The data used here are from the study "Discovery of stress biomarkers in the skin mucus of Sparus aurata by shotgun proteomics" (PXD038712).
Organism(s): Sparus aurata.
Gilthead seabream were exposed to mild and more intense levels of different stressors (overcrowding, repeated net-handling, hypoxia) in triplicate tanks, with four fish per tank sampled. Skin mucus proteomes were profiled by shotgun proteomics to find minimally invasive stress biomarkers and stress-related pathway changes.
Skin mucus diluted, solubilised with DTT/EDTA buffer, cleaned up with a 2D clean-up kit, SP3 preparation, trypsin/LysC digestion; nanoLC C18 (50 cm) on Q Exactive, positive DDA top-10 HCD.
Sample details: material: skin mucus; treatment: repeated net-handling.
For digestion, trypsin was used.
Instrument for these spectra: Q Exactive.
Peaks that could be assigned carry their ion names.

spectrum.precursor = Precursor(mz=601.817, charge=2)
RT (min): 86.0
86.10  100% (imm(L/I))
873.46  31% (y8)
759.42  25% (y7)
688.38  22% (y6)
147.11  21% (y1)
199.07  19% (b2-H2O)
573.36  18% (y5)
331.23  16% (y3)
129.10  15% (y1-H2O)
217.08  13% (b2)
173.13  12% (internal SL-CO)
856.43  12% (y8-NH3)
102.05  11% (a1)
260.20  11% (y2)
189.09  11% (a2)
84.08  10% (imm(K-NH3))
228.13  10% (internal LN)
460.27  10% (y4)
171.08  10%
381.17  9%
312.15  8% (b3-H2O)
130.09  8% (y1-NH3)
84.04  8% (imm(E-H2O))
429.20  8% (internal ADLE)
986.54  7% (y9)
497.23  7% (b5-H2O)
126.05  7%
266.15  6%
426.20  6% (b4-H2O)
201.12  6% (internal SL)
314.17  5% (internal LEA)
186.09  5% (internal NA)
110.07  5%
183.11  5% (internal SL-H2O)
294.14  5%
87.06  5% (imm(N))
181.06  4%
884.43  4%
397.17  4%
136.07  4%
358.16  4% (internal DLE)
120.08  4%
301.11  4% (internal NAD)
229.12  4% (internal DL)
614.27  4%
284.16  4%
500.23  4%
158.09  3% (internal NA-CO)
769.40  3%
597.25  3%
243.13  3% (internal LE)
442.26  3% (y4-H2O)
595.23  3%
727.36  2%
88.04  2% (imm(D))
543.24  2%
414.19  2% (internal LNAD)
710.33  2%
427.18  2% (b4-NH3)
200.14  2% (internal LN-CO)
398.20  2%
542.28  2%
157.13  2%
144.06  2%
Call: ESLNADLEALK
Confidence in the match: very strong, 99%
Modifications: none
Molecular formula: C51H87N13O20
Calculated monoisotopic mass: 1201.6190 Da
Share of listed intensity explained: 83%
Cleavages seen: 9 of 10
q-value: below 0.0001
From protein: Apolipoprotein A-Ib (apoa1b, A0A671TGB2)
Location: 104-114
Taxon: Sparus aurata
Neutral mass: 1201.619 Da
Residues the ladder does not order: E1-S2